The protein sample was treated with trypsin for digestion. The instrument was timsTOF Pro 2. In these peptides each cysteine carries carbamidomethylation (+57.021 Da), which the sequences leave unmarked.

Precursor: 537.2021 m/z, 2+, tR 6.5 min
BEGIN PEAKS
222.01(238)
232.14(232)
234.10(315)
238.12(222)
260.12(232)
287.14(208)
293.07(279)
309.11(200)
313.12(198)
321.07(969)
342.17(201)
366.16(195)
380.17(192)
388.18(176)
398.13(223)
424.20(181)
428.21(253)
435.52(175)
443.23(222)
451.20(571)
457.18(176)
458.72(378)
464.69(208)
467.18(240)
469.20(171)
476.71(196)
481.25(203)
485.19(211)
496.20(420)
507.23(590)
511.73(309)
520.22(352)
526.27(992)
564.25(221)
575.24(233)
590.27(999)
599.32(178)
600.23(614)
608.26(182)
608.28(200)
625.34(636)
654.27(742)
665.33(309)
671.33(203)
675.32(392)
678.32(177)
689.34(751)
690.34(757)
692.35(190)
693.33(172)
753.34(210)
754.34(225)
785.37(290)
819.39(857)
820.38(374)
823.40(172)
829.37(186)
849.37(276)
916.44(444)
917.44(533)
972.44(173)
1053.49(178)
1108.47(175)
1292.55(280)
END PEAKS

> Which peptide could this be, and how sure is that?
CCVM(+15.99)M(+15.99)QGR
Confidence in the match: 99%
Could also be: none in contention

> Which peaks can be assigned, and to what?
y2	232.14
a2	293.07
b2	321.07
y4-CH4SO	443.23
y7^2	457.18
y4	507.23
y5-CH4SO	590.27
y5	654.27
y6-CH4SO	689.34
y6	753.34
y7-CH4SO	849.37
Another precursor seems to contribute: GGHGAASPSDKGAHPSGGADDVAK (4+), giving b6 451.20, y7 675.32, y10 916.44, y11 1053.49